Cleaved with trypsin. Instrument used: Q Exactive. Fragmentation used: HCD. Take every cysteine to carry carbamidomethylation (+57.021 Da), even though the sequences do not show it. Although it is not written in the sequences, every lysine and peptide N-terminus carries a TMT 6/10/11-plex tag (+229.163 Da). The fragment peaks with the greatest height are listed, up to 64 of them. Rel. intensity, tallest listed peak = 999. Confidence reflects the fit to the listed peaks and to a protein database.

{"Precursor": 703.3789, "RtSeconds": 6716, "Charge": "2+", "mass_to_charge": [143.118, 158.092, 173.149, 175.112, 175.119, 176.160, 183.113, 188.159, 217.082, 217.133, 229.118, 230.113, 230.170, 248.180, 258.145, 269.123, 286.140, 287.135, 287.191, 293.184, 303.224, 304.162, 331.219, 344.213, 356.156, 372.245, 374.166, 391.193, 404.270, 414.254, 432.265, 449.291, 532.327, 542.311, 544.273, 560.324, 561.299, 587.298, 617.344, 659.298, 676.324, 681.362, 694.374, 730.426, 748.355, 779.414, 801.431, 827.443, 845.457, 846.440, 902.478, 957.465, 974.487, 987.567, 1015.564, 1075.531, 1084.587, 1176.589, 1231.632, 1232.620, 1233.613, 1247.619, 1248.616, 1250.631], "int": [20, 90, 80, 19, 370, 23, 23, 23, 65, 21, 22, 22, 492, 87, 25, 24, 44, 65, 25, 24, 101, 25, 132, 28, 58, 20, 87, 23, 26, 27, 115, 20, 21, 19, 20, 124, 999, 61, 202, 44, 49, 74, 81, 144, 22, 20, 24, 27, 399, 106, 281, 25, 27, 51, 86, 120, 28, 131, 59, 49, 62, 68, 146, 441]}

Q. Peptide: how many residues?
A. 11 residues.

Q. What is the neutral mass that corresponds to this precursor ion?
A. Evaluating 2 × (m/z − 1.00728) gives 1404.743 Da.

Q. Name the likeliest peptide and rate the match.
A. TTQGLDGLSER
Match probability: 0.99

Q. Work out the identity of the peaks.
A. 158.092: y1-NH3, 175.119: y1, 217.082: internal SE, 229.118: internal LD, 230.113: internal TQ, 230.170: tag ion, 258.145: internal GLS, 286.140: internal GLD, 287.135: y2-NH3, 303.224: a1, 304.162: y2, 331.219: b1, 374.166: y3-NH3, 391.193: y3, 404.270: a2, 414.254: b2-H2O, 432.265: b2, 532.327: a3, 542.311: b3-H2O, 544.273: y5-NH3, 560.324: b3, 561.299: y5, 617.344: b4, 659.298: y6-NH3, 676.324: y6, 694.374: parent-H2O++, 730.426: b5, 827.443: b6-H2O, 845.457: b6, 846.440: y8, 902.478: b7, 957.465: y9-NH3, 974.487: y9, 987.567: a8, 1015.564: b8, 1075.531: y10, 1084.587: b9-H2O, 1231.632: b10

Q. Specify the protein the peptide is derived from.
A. Fructose-bisphosphate aldolase C (ALDOC, P09972), residues 124 to 134 (other genes whose proteins hold it: 1).